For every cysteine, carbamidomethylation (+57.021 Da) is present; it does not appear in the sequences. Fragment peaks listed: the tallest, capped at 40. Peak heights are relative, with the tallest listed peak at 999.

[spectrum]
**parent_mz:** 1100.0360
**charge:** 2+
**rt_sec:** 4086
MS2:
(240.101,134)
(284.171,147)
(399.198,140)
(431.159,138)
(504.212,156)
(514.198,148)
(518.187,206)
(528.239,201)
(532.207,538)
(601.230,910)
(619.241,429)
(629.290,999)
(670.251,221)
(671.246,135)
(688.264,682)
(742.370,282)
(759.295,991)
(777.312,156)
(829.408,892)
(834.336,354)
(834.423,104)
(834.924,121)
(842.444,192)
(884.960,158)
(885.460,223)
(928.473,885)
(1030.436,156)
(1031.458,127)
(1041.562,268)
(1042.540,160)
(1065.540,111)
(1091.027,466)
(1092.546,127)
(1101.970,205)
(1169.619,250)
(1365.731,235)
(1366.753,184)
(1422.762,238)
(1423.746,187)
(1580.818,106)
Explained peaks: y2 = 284.171; y3 = 399.198; y4 = 528.239; y5 = 629.290; y6 = 742.370; y7 = 829.408; y8 = 928.473; y9 = 1041.562; y10 = 1169.619; y12 = 1365.731; y13 = 1422.762; y15 = 1580.818; y16(2+) = 834.423; y17(2+) = 884.960; b3 = 431.159; b4 = 532.207; b5 = 619.241; b7 = 777.312; b8 = 834.336; b10 = 1030.436; b4-H2O = 514.198; b5-H2O = 601.230; b6-H2O = 688.264; b7-H2O = 759.295; a4 = 504.212; precursor-H2O(2+) = 1091.027; y16(2+) 13C = 834.924; y17(2+) 13C = 885.460
Rank 1: (ac)-MEQTSSAGPVQIVSITEDHK
How sure: very high
Elemental formula: C92H151N25O35S
Calculated mass: 2198.0525 Da
Error: +2.2 ppm
Bond coverage: 14 of 19
Neutral mass: 2198.057 Da
Residues the ladder does not order: M1-Q3, S6-A7, P9-V10, H19-K20

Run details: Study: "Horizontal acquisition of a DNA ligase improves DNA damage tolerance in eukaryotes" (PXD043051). Sample origin: Adineta vaga. Conditions of this sample: material: whole animal soluble protein extract. Enzyme used for proteolysis: trypsin. Analysis was carried out on timsTOF Pro.